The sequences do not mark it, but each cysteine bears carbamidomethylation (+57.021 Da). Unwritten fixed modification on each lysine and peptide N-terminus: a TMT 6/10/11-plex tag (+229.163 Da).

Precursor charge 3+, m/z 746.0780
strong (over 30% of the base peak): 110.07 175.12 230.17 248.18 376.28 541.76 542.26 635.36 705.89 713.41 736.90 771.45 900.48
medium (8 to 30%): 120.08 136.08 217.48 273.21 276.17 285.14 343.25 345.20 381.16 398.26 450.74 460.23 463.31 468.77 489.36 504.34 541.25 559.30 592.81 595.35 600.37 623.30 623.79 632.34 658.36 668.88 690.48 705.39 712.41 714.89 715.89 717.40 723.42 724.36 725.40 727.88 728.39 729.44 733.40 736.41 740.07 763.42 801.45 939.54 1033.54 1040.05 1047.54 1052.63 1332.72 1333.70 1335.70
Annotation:
- 110.07: immonium H
- 120.08: immonium F
- 230.17: whole tag
- 345.20: b1
- 376.28: y1
- 450.74: y6^2
- 460.23: b2
- 463.31: y2
- 559.30: b3
- 592.81: y8^2
- 595.35: b9^2
- 635.36: y4
- 658.36: b4
- 668.88: b10^2
- 733.40: y11^2
- 740.07: precursor-H2O^3
- 763.42: y5
- 771.45: b5
- 801.45: b12^2
- 900.48: y6
- 939.54: b7
- 1047.54: y7
- 1052.63: b8
Putative IDs:
* DDVVLPALHFHQGDSK, probability 99%
Formula: C95[13C]8H160N24[15N]2O29 | Calculated mass: 2235.2054 Da | Precursor error: +3.0 ppm | Protein match: TBC1 domain family, member 15 (Tbc1d15, F7EZ89) | Protein positions: 156-171 | Organism: Rattus norvegicus | Neutral mass: 2235.212 Da

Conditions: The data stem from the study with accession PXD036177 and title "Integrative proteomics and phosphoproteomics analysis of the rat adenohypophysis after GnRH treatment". The origin of the sample is Rattus norvegicus. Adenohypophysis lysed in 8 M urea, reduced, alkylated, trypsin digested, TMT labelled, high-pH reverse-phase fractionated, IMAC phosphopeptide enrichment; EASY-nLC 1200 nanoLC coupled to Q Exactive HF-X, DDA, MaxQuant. Sample conditions: material: adenohypophysis; multiplexed conditions: negative control and GnRH (gonadorelin) treated. The proteins had been digested by trypsin. Fragmentation = HCD.